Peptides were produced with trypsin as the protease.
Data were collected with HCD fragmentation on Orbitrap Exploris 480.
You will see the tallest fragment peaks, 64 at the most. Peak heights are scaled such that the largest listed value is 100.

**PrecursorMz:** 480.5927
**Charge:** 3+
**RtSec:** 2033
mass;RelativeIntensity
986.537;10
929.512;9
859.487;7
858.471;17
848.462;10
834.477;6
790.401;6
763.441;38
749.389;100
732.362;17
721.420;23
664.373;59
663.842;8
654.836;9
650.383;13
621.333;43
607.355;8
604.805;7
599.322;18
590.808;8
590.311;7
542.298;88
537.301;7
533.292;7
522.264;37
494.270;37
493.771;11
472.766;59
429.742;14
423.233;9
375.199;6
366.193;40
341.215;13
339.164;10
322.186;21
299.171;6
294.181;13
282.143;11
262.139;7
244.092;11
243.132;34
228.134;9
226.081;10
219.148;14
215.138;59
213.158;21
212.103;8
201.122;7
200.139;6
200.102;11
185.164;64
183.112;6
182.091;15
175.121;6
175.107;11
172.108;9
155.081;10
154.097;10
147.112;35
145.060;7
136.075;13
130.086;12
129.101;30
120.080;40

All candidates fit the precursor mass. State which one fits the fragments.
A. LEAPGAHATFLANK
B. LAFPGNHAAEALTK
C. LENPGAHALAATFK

Answer: C
b and y ions matched: 5 for A, 2 for B and 14 for C.

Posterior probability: 99%
Peaks accounted for:
y(1) +K	147.11
y(2) +F	294.18
y(5) +AAT	537.30
y(6) +L	650.38
y(7) +A	721.42
y(8) +H	858.47
y(8)^2	429.74
y(9) +A	929.51
y(10) +G	986.54
y(10)^2	493.77
y(11)^2 +P	542.30
y(12)^2 +N	599.32
y(13)^2 +E	663.84
b(2) +LE	243.13
y(1)-H2O	129.10
y(1)-NH3	130.09
y(11)-H2O^2	533.29
y(12)-H2O^2	590.31
y(12)-NH3^2	590.81
y(13)-H2O^2	654.84
b(3)-H2O	339.16
a(2)	215.14
internal HAL	322.19
immonium F	120.08